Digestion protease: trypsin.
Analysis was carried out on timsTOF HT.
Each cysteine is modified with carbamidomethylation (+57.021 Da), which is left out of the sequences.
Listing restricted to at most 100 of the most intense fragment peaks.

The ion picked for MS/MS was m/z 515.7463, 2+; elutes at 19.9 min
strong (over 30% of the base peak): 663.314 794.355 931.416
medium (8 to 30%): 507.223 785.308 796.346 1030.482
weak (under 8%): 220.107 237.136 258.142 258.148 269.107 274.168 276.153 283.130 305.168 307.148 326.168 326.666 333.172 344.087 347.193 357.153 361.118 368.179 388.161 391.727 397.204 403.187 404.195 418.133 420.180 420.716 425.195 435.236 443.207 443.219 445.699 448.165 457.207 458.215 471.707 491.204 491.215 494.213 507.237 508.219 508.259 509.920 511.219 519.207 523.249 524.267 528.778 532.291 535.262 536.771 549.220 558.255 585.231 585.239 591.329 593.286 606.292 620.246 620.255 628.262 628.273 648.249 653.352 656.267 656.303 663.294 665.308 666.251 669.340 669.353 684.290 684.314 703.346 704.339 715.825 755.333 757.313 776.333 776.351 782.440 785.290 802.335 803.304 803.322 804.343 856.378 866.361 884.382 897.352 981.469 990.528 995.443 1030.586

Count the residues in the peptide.
9 amino acid residues.

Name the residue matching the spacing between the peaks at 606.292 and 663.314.
Subtraction gives 57.022, which matches the residue mass of glycine (G) (57.021).

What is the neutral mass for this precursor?
1029.478 Da, where the mass equals 2 times (m/z − 1.00728).

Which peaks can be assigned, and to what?
ion	m/z
y2 +EK	276.153
y3 +A	347.193
y4 +C	507.223
y5 +V	606.292
y6 +G	663.314
y7 +M	794.355
y8 +H	931.416
b2 +VH	237.136
b3 +M	368.179
b4 +G	425.195
b5 +V	524.267
b6 +C	684.290
b7 +A	755.333
b8 +E	884.382
y2-H2O	258.142
y7-H2O	776.351
y8-H2O 2+	457.207
b8-H2O	866.361
a4	397.204
a6	656.303
a8	856.378
p-NH3 2+	507.237
p	1030.482
int(HM)	269.107
int(CAE)	361.118

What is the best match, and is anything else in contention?
VHMGVCAEK
Conf.: almost certain
Not ruled out: nothing close

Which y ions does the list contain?
y2, y3, y4, y5, y6, y7 and y8.